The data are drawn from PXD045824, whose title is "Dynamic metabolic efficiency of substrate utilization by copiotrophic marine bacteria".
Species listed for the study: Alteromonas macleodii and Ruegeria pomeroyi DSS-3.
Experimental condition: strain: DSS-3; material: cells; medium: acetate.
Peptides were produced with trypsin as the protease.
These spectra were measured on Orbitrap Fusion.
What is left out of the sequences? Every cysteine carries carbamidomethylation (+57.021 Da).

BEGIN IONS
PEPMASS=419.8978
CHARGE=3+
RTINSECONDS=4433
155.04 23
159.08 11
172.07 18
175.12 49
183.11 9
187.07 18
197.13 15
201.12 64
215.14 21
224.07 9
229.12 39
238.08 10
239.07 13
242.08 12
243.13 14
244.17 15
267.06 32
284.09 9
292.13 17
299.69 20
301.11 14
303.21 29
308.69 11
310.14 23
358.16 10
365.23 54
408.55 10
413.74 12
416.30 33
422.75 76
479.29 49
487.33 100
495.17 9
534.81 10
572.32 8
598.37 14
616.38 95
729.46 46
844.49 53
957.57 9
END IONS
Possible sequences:
#1 NGELDLEALKR	99%
Mods: none | Chemical formula: C53H92N16O19 | Calculated monoisotopic mass: 1256.6725 Da | Share of listed intensity explained: 85% | Bond coverage: 10 of 10 | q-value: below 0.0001 | Source protein: 4-hydroxy-tetrahydrodipicolinate synthase (dapA, Q5LMK7) | Position in protein: 15-25 | Species: Ruegeria pomeroyi | Precursor neutral mass: 1256.672 Da | Stretches of unproven order: none
Fragment assignments:
155.04 b(2)-NH3
159.08 internal-GE-CO
172.07 b(2)
175.12 y(1)
187.07 internal-GE
201.12 internal-LD-CO
215.14 internal-EL-CO
229.12 internal-LD
243.13 internal-EL
244.17 y(4)++
284.09 b(3)-NH3
299.69 y(5)-H2O++
301.11 b(3)
303.21 y(2)
308.69 y(5)++
358.16 internal-ELD
365.23 y(6)++
413.74 y(7)-H2O++
416.30 y(3)
422.75 y(7)++
479.29 y(8)++
487.33 y(4)
534.81 y(9)-H2O++
572.32 y(10)++
598.37 y(5)-H2O
616.38 y(5)
729.46 y(6)
844.49 y(7)
957.57 y(8)